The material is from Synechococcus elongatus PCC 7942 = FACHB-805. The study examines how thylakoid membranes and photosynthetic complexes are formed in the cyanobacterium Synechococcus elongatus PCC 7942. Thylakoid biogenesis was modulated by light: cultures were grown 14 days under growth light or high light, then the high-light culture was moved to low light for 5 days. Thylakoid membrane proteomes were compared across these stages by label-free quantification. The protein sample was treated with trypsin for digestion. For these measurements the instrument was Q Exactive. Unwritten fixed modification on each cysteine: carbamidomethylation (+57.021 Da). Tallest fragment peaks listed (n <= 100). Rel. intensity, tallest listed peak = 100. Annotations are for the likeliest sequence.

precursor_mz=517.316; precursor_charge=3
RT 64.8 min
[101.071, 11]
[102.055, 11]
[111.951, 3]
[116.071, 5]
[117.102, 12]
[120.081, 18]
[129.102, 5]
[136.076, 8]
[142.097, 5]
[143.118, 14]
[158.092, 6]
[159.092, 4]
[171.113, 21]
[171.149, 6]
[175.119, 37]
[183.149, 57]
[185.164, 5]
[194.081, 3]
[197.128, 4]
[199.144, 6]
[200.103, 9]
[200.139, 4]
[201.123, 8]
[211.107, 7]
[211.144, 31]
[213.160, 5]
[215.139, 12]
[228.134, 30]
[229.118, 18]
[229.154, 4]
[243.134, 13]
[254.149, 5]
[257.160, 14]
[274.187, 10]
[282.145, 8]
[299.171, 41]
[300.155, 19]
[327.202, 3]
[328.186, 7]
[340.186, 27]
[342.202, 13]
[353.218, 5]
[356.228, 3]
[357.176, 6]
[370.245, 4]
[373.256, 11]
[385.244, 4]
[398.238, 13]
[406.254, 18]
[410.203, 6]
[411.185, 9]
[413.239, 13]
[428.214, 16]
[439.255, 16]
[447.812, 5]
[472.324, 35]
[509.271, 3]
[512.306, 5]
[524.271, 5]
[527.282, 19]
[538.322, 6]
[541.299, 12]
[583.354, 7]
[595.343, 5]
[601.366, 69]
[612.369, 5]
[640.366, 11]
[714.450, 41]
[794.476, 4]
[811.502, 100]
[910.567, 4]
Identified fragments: 101.071 imm. Q; 102.055 imm. E; 143.118 AV-28 internal; 158.092 y1-17; 171.113 AV internal; 171.149 VV-28 internal; 175.119 y1; 183.149 PL-28 internal; 185.164 IV-28 internal; 197.128 VP internal; 199.144 VV internal; 200.103 QA internal; 200.139 a2; 201.123 VE-28 internal; 211.107 b2-17; 211.144 PL internal; 213.160 IV internal; 215.139 EI-28 internal; 228.134 b2; 229.118 VE internal; 243.134 EI internal; 257.160 y2-17; 274.187 y2; 282.145 b3-17; 299.171 b3; 300.155 AVE internal; 328.186 EVV internal; 340.186 PLE internal; 342.202 VEI internal; 356.228 y3-17; 370.245 a4; 373.256 y3; 398.238 b4; 406.254 y7^2; 413.239 AVEI internal; 428.214 QAVE internal; 439.255 EIVP internal; 472.324 y4; 509.271 b5-18; 527.282 b5; 538.322 PLEVV internal; 583.354 y5-18; 601.366 y5; 612.369 a6; 640.366 b6; 714.450 y6; 794.476 y7-17; 811.502 y7; 910.567 y8
Leading candidate: VQAVEIVPLEVVVR
Certainty: 0.99
Mods: none
Molecular formula: C71H124N18O20
Matched intensity: 86%
Cleavages seen: 12 of 13
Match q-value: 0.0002
Precursor neutral mass: 1548.926 Da
Order taken from the database: V1-Q2